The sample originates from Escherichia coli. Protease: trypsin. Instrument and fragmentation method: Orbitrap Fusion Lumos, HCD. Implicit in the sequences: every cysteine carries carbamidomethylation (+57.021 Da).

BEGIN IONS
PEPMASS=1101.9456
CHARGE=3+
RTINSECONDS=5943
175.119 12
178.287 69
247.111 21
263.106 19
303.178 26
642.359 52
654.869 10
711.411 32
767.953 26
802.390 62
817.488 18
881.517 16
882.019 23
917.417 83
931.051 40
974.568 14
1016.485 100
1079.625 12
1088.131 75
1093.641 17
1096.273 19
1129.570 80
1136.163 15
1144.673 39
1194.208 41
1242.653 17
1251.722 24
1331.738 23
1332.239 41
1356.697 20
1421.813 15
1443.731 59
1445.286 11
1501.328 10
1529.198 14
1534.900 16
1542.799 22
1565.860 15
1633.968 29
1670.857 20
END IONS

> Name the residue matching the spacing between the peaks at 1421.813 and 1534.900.
The separation is 113.087, consistent with leucine or isoleucine (L/I) at residue mass 113.084.

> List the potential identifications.
SALRPLDVAGLSQLLVQVSNLIVDCPEIQR, probability 0.99

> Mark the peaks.
1016.485 [y8]; 917.417 [y7]; 1129.570 [y9]; 1088.131 [b21(2+)]; 802.390 [y6]; 1443.731 [y12]; 642.359 [y5]; 1194.208 [b23(2+)]; 1332.239 [b25(2+)+i]; 931.051 [b18(2+)]; 1144.673 [b22(2+)]; 711.411 [b14(2+)]; 1633.968 [b16]; 303.178 [y2]; 767.953 [b15(2+)]; 1251.722 [b24(2+)]; 882.019 [b17(2+)+i]; 1331.738 [b25(2+)]; 1542.799 [y13]; 1356.697 [y11]; 1670.857 [y14]; 1096.273 [p-NH3(3+)]; 817.488 [b16(2+)]; 1242.653 [y10]; 1093.641 [b11]; 881.517 [b17(2+)]; 1534.900 [b15]; 1136.163 [b22-NH3(2+)]; 1421.813 [b14]; 974.568 [b19(2+)]; 175.119 [y1]; 1079.625 [b21-NH3(2+)]; 1501.328 [b28(2+)]; 654.869 [b13(2+)]

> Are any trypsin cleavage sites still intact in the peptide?
No missed cleavages.